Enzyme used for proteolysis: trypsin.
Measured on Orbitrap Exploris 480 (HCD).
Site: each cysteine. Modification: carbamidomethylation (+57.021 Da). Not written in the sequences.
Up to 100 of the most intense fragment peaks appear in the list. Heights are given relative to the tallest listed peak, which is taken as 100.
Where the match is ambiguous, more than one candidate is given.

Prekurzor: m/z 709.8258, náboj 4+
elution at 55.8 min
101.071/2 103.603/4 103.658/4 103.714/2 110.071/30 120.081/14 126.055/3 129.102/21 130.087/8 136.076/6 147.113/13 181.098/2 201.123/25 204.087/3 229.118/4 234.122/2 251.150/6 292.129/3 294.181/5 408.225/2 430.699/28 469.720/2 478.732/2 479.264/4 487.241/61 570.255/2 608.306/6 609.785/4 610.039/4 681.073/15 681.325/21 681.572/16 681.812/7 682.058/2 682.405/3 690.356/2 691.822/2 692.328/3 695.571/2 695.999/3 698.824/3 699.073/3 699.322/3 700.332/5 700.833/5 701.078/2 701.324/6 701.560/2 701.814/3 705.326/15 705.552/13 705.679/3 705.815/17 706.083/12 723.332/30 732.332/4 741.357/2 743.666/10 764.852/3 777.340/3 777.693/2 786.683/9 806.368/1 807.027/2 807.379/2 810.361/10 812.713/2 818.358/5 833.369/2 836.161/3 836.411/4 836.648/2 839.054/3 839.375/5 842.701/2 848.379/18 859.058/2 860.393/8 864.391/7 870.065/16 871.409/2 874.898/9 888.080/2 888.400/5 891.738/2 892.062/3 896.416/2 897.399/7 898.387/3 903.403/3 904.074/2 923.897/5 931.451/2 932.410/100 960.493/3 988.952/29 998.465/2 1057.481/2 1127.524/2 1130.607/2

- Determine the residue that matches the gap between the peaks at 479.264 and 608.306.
  The gap equals 129.042 and corresponds to glutamate (E), which has a residue mass of 129.043.

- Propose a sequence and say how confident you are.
  * DIGDINRTNERDEGYDLHDEANFK - firm

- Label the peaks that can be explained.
  932.41 b16++, 487.24 y8++, 723.33 y6, 110.07 imm. H, 988.95 b17++, 430.70 y7++, 201.12 a2, 681.33 y23++++ 13C, 129.10 y1-H2O, 848.38 b22+++, 870.07 y22+++, 681.57 y23++++ 13C2, 705.33 b18+++, 681.07 y23++++, 120.08 imm. F, 147.11 y1, 810.36 b21+++, 743.67 b19+++, 786.68 b20+++, 874.90 b15++, 860.39 y7, 130.09 y1-NH3, 897.40 b23+++, 136.08 imm. Y, 251.15 internal LH, 608.31 y5, 923.90 b16-NH3++, 700.83 b12++ 13C, 700.33 b12++, 294.18 y2, 229.12 b2, 479.26 y4, 692.33 b12-NH3++ 13C, 764.85 b13++, 1057.48 b18++, 691.82 b12-NH3++, 812.71 y20+++, 478.73 y8-NH3++, 570.26 y14+++, 408.23 y3